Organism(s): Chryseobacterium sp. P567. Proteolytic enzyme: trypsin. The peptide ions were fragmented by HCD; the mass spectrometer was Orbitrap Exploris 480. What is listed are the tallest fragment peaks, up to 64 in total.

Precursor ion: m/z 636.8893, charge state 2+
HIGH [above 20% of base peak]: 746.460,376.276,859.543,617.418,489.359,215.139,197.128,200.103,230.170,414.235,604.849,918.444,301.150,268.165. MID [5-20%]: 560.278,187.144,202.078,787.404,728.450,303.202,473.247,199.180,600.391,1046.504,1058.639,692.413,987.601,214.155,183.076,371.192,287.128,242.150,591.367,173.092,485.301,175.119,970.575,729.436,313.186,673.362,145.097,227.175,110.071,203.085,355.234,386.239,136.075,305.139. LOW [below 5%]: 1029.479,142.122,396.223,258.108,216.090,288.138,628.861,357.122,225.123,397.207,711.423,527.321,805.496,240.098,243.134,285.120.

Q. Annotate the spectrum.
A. 376.276 = y(1)+; 489.359 = y(2)+; 617.418 = y(3)+; 746.460 = y(4)+; 859.543 = y(5)+; 987.601 = y(6)+; 1058.639 = y(7)+; 215.139 = b(2)+; 414.235 = b(4)+; 527.321 = b(5)+; 600.391 = y(3)-NH3+; 728.450 = y(4)-H2O+; 729.436 = y(4)-NH3+; 970.575 = y(6)-NH3+; 485.301 = y(6)-H2O++; 197.128 = b(2)-H2O+; 268.165 = b(3)-H2O+; 396.223 = b(4)-H2O+; 397.207 = b(4)-NH3+; 187.144 = a(2)+; 386.239 = a(4)+; 145.097 = int. TA-CO; 173.092 = int. TA; 200.103 = int. AQ; 214.155 = int. QI-CO; 225.123 = int. IE-H2O; 240.098 = int. EQ-H2O; 242.150 = int. QI; 243.134 = int. IE; 258.108 = int. EQ; 301.150 = int. TAQ; 313.186 = int. AQI; 371.192 = int. QIE; 230.170 = cleaved tag

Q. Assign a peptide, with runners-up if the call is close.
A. ITAQIEQIK[TMT6plex]
Reliability: 99%

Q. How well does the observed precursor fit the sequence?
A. Since the calculated m/z is 636.8899, the error works out to -0.9 ppm.

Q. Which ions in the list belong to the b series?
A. b2, b4 and b5.

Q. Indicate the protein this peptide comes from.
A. Protein translocase subunit SecA (secA, A0A0N0ZUG3, Chryseobacterium indologenes), residues 63 to 71.

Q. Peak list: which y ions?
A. y1, y2, y3, y4, y5, y6 and y7.